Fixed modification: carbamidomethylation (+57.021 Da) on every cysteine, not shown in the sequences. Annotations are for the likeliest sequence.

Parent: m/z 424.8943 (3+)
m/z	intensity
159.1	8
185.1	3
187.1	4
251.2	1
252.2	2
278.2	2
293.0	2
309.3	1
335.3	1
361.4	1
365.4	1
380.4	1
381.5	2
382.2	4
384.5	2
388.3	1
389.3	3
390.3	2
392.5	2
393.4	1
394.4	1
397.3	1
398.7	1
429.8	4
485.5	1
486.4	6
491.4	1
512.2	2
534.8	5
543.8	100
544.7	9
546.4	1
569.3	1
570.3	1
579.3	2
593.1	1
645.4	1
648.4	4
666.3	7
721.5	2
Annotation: 486.4 y10^2, 543.8 y11^2 +D, 429.8 b4, 159.1 a2
Proposed peptides: {"SVDQGGGGSPRKK": "90%"}
PTMs: none
Theoretical neutral mass: 1271.6582 Da
Mass error: +2.2 ppm
Backbone bonds with an ion: 3 of 12
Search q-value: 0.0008
Organism: Homo sapiens
Residues the ladder does not order: S1-V2, G5-K13

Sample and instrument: Source organism: Homo sapiens. Protease for the digest: trypsin. Instrument = LTQ Orbitrap Velos; fragmentation = CID. Expect fragment mass errors of up to 0.5 m/z.